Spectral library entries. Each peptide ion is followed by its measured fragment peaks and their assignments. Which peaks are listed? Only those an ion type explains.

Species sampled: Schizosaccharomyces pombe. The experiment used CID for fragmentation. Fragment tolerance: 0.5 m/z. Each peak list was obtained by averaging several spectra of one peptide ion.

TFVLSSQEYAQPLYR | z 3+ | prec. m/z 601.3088
548.30(100) y4 or b5
676.40(34) y5
563.90(32) b10(2+)
628.00(23) y10(2+) or b11(2+)
777.60(22) y13(2+)
747.50(16) y6
892.40(14) b8
575.40(13) y9-H2O(2+)
727.90(13) y12(2+)
461.20(13) b4
732.80(12) b13(2+)
274.70(12) y4(2+) or b5(2+)
1055.40(12) b9
528.30(12) b9(2+)
671.30(10) y11(2+)
348.20(9) b3
1254.50(8) y10 or b11
677.40(7) y5 13C
338.30(6) y2
249.10(6) b2
451.20(6) y3
455.80(6) y7(2+)
1056.50(5) b9 13C
893.50(5) b8 13C
748.50(4) y6 13C
221.10(4) a2
910.40(4) y7
1126.40(4) b10
763.40(4) b7
Assignment confidence: near certain